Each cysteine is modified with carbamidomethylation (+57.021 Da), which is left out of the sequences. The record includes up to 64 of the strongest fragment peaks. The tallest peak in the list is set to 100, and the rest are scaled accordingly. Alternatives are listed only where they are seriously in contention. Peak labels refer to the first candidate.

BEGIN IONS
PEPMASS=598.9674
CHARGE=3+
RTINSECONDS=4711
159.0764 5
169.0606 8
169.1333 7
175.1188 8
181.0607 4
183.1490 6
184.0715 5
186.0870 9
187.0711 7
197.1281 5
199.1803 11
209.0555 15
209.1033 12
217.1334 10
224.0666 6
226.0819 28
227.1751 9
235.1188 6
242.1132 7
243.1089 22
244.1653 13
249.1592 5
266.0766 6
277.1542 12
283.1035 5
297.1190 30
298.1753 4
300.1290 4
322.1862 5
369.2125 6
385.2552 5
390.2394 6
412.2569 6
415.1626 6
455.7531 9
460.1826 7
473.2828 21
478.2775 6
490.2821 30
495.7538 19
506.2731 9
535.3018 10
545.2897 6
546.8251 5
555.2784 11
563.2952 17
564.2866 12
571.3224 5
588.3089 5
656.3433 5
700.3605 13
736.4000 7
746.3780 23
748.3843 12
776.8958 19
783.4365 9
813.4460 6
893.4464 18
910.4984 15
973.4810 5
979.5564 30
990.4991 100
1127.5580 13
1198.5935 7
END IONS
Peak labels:
y1: 175.1188
y4: 473.2828
y5: 588.3089
y7: 746.3780
y8: 893.4464
y9: 990.4991
y9++: 495.7538
y10: 1127.5580
y10++: 564.2866
y11: 1198.5935
y12++: 656.3433
y14++: 748.3843
y15++: 776.8958
b2: 243.1089
b3: 300.1290
y9-NH3: 973.4810
y10-H2O++: 555.2784
b2-NH3: 226.0819
b3-NH3: 283.1035
internal-GT: 159.0764
internal-QG: 186.0870
internal-AH: 209.1033
internal-HP: 235.1188
internal-GPS: 242.1132
internal-PSL: 298.1753
internal-LAH: 322.1862
internal-PSLA: 369.2125
internal-PSLAH: 506.2731
Ranked matches:
#1 NQGPSLAHPFGTDQLGR	0.99
Modified residues: none; Error: -0.3 ppm; Backbone bonds with an ion: 11 of 16; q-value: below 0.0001; Protein: Peptide/nickel/opine uptake family ABC transporter, permease protein (SPO2816, Q5LPN2); Measured neutral mass: 1793.880 Da; Order taken from the database: N1-Q2, P4-S5, G11-T12, Q14-G16
Another precursor seems to contribute: DATPLEADLPR, 2+, precursor 599.31. Ions: b2 187.0711, y3 385.2552, y5 571.3224, y6 700.3605, y7 813.4460, y8 910.4984

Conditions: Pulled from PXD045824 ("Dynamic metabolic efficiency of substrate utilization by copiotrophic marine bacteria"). The study's record names Alteromonas macleodii and Ruegeria pomeroyi DSS-3. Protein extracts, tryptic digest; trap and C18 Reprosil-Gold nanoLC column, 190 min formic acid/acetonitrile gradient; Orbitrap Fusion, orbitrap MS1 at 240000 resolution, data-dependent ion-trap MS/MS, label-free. Sample details: strain: DSS-3; material: cells; medium: glucose + acetate. The proteins were cleaved with trypsin. Analysis was carried out on Orbitrap Fusion.